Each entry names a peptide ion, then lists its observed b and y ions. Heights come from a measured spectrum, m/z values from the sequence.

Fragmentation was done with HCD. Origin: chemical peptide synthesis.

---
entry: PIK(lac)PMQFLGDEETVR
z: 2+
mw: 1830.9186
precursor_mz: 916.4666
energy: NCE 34
moz: [175.119, 211.144, 274.187, 375.235, 411.260, 504.278, 508.313, 633.320, 639.353, 711.340, 748.347, 805.369, 811.398, 914.480, 918.453, 1065.521, 1193.580, 1324.620, 1421.673, 1621.789]
RelativeIntensity: [140, 74, 14, 87, 348, 42, 12, 143, 7, 43, 23, 150, 73, 9, 121, 170, 81, 82, 999, 73]
annotation: ["y1", "b2", "y2", "y3", "b3", "y4", "b4", "y5", "b5", "y12^2", "y6", "y7", "y13^2", "b7", "y8", "y9", "y10", "y11", "y12", "y13"]

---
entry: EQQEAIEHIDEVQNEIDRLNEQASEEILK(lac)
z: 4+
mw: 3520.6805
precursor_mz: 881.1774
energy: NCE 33
moz: [110.071, 223.155, 258.108, 777.055, 861.456, 898.779, 929.973, 941.793, 979.488, 986.995, 1003.167, 1046.181, 1088.867, 1222.593, 1279.135, 1347.664, 1412.186]
RelativeIntensity: [239, 173, 999, 162, 147, 225, 91, 89, 160, 293, 331, 216, 204, 768, 360, 388, 134]
annotation: ["y1^2", "y3^2", "b2", "y19^3", "y7", "y22^3", "y15^2", "y23^3", "y24^3", "y16^2", "y25^3", "y26^3", "y27^3", "y20^2", "y21^2", "y22^2", "y23^2"]

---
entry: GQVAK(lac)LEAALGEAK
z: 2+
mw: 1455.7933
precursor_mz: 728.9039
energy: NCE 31
moz: [147.113, 186.087, 218.150, 285.156, 347.193, 356.193, 399.721, 404.214, 517.298, 551.311, 555.811, 556.309, 586.830, 588.335, 636.364, 659.372, 669.393, 700.393, 788.415, 798.436, 901.499, 940.510, 1101.615, 1110.615, 1172.652, 1271.721]
RelativeIntensity: [72, 999, 127, 347, 34, 126, 4, 189, 151, 26, 2, 89, 10, 102, 16, 205, 19, 7, 304, 8, 467, 16, 180, 5, 274, 80]
annotation: ["y1", "b2", "y2", "b3", "y3", "b4", "b7^2", "y4", "y5", "y10^2", "b11^2", "b5", "y11^2", "y6", "y12^2", "y7", "b6", "y13^2", "y8", "b7", "y9", "b9", "y10", "b11", "y11", "y12"]

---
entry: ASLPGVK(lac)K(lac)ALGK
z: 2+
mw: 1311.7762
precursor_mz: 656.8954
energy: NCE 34
moz: [147.113, 159.076, 204.134, 272.160, 317.218, 363.213, 388.255, 426.235, 444.282, 472.792, 521.319, 525.303, 577.861, 588.372, 725.419, 788.488, 887.556, 944.578, 996.572, 1041.630, 1154.714]
RelativeIntensity: [38, 33, 132, 13, 49, 13, 52, 5, 11, 6, 999, 9, 35, 80, 119, 118, 44, 173, 10, 467, 8]
annotation: ["y1", "b2", "y2", "b3", "y3", "b7^2", "y4", "b5", "y7^2", "y8^2", "y9^2", "b6", "y10^2", "y5", "b7", "y6", "y7", "y8", "b9", "y9", "y10"]

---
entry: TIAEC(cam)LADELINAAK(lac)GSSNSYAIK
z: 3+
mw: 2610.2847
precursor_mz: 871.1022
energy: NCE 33
moz: [147.113, 215.139, 260.197, 286.176, 331.234, 415.219, 494.297, 563.791, 581.329, 695.372, 782.404, 869.436, 926.458, 1015.989, 1126.574, 1197.611, 1268.648, 1382.691]
RelativeIntensity: [184, 235, 129, 73, 122, 29, 71, 62, 75, 53, 114, 163, 999, 26, 414, 313, 118, 212]
annotation: ["y1", "b2", "y2", "b3", "y3", "b4", "y4", "y10^2", "y5", "y6", "y7", "y8", "y9", "b19^2", "y10", "y11", "y12", "y13"]

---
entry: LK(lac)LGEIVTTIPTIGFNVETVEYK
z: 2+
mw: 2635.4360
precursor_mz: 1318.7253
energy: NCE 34
moz: [314.207, 427.292, 613.356, 639.335, 825.508, 1185.579, 1399.710, 1496.763, 1609.847]
RelativeIntensity: [703, 305, 411, 245, 213, 325, 199, 999, 254]
annotation: ["b2", "b3", "b5", "y5", "b7", "y10", "y12", "y13", "y14"]

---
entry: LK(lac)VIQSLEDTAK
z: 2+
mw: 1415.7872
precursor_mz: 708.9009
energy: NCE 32
moz: [147.113, 218.150, 314.207, 319.198, 413.276, 434.225, 446.225, 492.292, 502.767, 526.360, 563.267, 635.848, 652.359, 654.419, 676.351, 741.451, 763.383, 891.442, 1004.526, 1103.594, 1199.652, 1303.710]
RelativeIntensity: [258, 52, 999, 87, 469, 111, 31, 5, 5, 63, 200, 17, 52, 11, 115, 18, 238, 198, 437, 594, 18, 37]
annotation: ["y1", "y2", "b2", "y3", "b3", "y4", "y8^2", "b8^2", "y9^2", "b4", "y5", "b11^2", "y11^2", "b5", "y6", "b6", "y7", "y8", "y9", "y10", "b10", "y11"]

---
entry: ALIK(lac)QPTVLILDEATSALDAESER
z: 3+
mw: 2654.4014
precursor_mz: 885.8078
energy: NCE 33
moz: [175.119, 391.194, 591.273, 706.300, 819.384, 890.421, 923.556, 977.453, 1036.640, 1078.501, 1149.538, 1176.631]
RelativeIntensity: [982, 549, 872, 915, 967, 781, 372, 986, 423, 839, 459, 999]
annotation: ["y1", "y3", "y5", "y6", "y7", "y8", "b8", "y9", "b9", "y10", "y11", "b22^2"]

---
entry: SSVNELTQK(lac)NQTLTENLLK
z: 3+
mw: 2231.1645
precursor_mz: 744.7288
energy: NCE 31
moz: [147.113, 175.071, 187.144, 244.166, 260.197, 274.140, 373.281, 388.183, 487.324, 517.225, 530.306, 616.366, 630.309, 651.320, 687.385, 717.414, 731.357, 758.386, 830.498, 858.481, 859.416, 931.546, 980.023, 1059.604, 1173.647, 1373.763, 1501.822]
RelativeIntensity: [380, 395, 999, 415, 295, 146, 20, 164, 202, 250, 66, 229, 167, 24, 386, 738, 83, 36, 260, 15, 18, 347, 42, 87, 181, 62, 40]
annotation: ["y1", "b2", "y3^2", "y4^2", "y2", "b3", "y3", "b4", "y4", "b5", "y9^2", "y5", "b6", "b11^2", "y11^2", "y6", "b7", "b13^2", "y7", "y14^2", "b8", "y8", "y16^2", "y9", "y10", "y11", "y12"]

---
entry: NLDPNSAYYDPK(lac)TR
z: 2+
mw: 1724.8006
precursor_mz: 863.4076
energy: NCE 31
moz: [175.119, 228.134, 276.167, 343.161, 440.214, 476.283, 573.336, 641.289, 688.362, 692.331, 712.326, 806.386, 851.426, 1014.489, 1085.526, 1172.558, 1286.601, 1383.654, 1498.681]
RelativeIntensity: [147, 370, 77, 168, 23, 14, 999, 12, 131, 85, 29, 11, 293, 256, 129, 140, 89, 249, 79]
annotation: ["y1", "b2", "y2", "b3", "b4", "y3", "y4", "b6", "y5", "y11^2", "b7", "y13^2", "y6", "y7", "y8", "y9", "y10", "y11", "y12"]

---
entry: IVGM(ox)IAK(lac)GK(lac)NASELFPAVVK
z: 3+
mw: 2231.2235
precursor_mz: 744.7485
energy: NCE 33
moz: [147.113, 173.128, 213.160, 246.181, 270.181, 345.250, 417.217, 513.340, 530.301, 601.338, 622.339, 660.408, 773.492, 801.454, 858.475, 902.535, 989.567, 1010.543, 1058.591, 1060.604, 1174.647, 1431.784]
RelativeIntensity: [422, 454, 233, 216, 163, 143, 270, 999, 120, 116, 119, 411, 372, 203, 86, 305, 551, 57, 83, 173, 151, 77]
annotation: ["y1", "y3^2", "b2", "y2", "b3", "y3", "b4", "y5", "b5", "b6", "b11^2", "y6", "y7", "b7", "b8", "y8", "y9", "y18^2", "b9", "y10", "y11", "y13"]